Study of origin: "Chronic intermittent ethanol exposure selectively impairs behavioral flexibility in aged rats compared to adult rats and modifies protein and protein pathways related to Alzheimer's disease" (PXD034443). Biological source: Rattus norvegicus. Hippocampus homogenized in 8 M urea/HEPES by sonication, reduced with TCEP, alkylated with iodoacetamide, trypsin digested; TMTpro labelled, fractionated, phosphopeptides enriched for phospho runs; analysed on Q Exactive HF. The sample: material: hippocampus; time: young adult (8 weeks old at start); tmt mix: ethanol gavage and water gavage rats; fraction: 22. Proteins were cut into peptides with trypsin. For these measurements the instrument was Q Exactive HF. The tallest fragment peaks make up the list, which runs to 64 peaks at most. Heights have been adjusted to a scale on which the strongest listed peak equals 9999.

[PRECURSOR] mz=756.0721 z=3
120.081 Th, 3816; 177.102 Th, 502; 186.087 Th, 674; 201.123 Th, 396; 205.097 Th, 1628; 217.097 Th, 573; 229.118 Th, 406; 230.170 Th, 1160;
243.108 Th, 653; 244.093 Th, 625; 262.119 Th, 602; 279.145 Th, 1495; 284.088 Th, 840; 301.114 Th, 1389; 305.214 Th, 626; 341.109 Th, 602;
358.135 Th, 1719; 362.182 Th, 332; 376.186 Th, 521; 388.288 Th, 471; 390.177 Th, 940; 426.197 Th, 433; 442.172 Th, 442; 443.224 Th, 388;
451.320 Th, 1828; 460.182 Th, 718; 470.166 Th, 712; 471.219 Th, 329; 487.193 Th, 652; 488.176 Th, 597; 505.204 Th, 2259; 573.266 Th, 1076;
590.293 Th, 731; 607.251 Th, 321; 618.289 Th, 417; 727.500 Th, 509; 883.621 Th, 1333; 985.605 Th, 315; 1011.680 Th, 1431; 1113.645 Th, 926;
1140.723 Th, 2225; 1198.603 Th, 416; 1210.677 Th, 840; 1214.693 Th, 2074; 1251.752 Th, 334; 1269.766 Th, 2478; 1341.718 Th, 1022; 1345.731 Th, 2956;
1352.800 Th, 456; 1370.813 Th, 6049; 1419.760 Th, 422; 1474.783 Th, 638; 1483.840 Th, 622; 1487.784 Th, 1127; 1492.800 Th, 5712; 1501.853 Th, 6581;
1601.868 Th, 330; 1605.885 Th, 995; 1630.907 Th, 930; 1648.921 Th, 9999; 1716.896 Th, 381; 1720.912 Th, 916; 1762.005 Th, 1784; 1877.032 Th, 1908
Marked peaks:
m/z 451.320: y_1 +K(+304.21)
m/z 883.621: y_2 +K(+304.21)
m/z 1011.680: y_3 +Q
m/z 1140.723: y_4 +E
m/z 1269.766: y_5 +E
m/z 1370.813: y_6 +T
m/z 1501.853: y_7 +M
m/z 1648.921: y_8 +F
m/z 1762.005: y_9 +I
m/z 1877.032: y_10 +D
m/z 205.097: b_2 +FG
m/z 262.119: b_3 +G
m/z 390.177: b_4 +Q
m/z 505.204: b_5 +D
m/z 618.289: b_6 +I
m/z 1251.752: y_5-H2O
m/z 1352.800: y_6-H2O
m/z 1483.840: y_7-H2O
m/z 1630.907: y_8-H2O
m/z 487.193: b_5-H2O
m/z 488.176: b_5-NH3
m/z 177.102: a_2
m/z 362.182: a_4
m/z 590.293: a_6
m/z 186.087: int(GQ)
m/z 201.123: int(DI-CO)
m/z 229.118: int(DI)
m/z 243.108: int(GGQ)
m/z 244.093: int(QD)
m/z 301.114: int(GQD)
m/z 358.135: int(GGQD)
m/z 376.186: int(DIF)
m/z 120.081: Imm-F
m/z 305.214: whole tag
Putative IDs:
1) FGGQDIFMTEEQK(+304.21)K(+304.21), probability 99%
Mods: a TMTpro tag on K13 and a TMTpro tag on K14 | Formula: C89[13C]14H162N20[15N]4O30S | Precursor mass error: -0.7 ppm | Share of listed intensity explained: 66% | Bonds covered: 12 of 13 | Residues the ladder does not order: F1-G2